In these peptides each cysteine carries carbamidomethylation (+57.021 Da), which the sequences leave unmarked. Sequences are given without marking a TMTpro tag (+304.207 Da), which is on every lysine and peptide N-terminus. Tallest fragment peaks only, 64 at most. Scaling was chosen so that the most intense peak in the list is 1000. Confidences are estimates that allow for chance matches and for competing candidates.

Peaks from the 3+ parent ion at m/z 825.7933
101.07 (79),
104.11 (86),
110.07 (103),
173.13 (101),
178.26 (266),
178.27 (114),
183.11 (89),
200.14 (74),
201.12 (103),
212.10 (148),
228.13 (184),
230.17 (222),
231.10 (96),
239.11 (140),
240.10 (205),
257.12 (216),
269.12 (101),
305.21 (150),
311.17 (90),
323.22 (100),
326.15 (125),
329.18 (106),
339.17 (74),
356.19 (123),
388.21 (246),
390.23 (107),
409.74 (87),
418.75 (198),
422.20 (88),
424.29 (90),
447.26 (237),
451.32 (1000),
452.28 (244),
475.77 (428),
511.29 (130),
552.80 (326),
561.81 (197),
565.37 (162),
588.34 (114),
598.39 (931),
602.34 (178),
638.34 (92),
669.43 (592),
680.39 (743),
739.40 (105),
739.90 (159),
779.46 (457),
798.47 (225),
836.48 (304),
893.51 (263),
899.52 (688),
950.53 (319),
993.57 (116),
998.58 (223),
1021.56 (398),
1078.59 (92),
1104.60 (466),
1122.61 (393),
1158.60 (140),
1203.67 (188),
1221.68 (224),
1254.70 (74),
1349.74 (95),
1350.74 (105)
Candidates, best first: {"FLDVGGGATVQQVTEAFK": "99%"}
Mods: only the fixed ones
Calculated mass: 2474.3666 Da
Share of listed intensity explained: 68%
Protein match: Succinate--CoA ligase [ADP-forming] subunit beta, mitochondrial (Sucla2, Q9Z2I9)
Location: 345-362
Taxon: Mus musculus
Precursor neutral mass: 2474.358 Da
Fragment matches: Imm-Q = 101.07, internal-TV-CO = 173.13, internal-TV-H2O = 183.11, internal-VQ-CO = 200.14, internal-TV = 201.12, internal-VQ = 228.13, internal-TE = 231.10, internal-QQ = 257.12, tag ion = 305.21, internal-TVQ-H2O = 311.17, internal-TVQ = 329.18, internal-VQQ = 356.19, a1 = 424.29, y1 = 451.32, b1 = 452.28, b2 = 565.37, y2 = 598.39, y3 = 669.43, b3 = 680.39, b4 = 779.46, y4 = 798.47, b5 = 836.48, b6 = 893.51, y5 = 899.52, b7 = 950.53, a8 = 993.57, y6 = 998.58, b8 = 1021.56, b9-H2O = 1104.60, b9 = 1122.61, b10-H2O = 1203.67, b10 = 1221.68, y8 = 1254.70, b11 = 1349.74, b11 iso1 = 1350.74

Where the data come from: The sample comes from Mus musculus. Sample details: material: heart. Cleavage enzyme: trypsin. Acquired on Orbitrap Fusion Lumos with HCD.